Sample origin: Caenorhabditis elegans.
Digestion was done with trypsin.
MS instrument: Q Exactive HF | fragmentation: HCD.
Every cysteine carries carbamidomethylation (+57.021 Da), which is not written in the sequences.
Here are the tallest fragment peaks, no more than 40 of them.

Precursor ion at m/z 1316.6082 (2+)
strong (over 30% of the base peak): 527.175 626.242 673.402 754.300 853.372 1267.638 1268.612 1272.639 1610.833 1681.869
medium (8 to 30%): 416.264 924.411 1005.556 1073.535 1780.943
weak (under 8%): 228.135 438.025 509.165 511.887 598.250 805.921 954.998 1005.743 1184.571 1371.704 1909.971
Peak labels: {"416.26": "y4", "673.40": "y6 +KE", "1073.54": "y10", "1272.64": "y12 +AQ", "1371.70": "y13 +V", "1610.83": "y16 +PAA", "805.92": "y16²⁺", "1681.87": "y17 +A", "1780.94": "y18 +V", "955.00": "y19²⁺ +Q", "1184.57": "y11-NH3", "527.18": "b6-H3PO4", "626.24": "b7-H3PO4", "754.30": "b8-H3PO4", "853.37": "b9-H3PO4", "924.41": "b10-H3PO4", "228.14": "int VQ"}
Peptide candidates:
* [Acetyl]-S[Phospho]DAGGDVQVAPAAVAQGPMDKEGALR [0.90]
Modifications: acetylation on the N-terminus and phosphorylation on S1
Chemical formula: C106H175N32O42PS
Calculated monoisotopic mass: 2631.2000 Da
Precursor mass error: +0.7 ppm
Intensity explained: 81%
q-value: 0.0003
Protein match: Small ribosomal subunit protein eS12 (rps-12, P49196)
Protein's organism: Caenorhabditis elegans
Neutral mass: 2631.202 Da
Stretches of unproven order: S1-V7, P11-A13, A15-Q16, G17-D20, K21-E22, G23-R26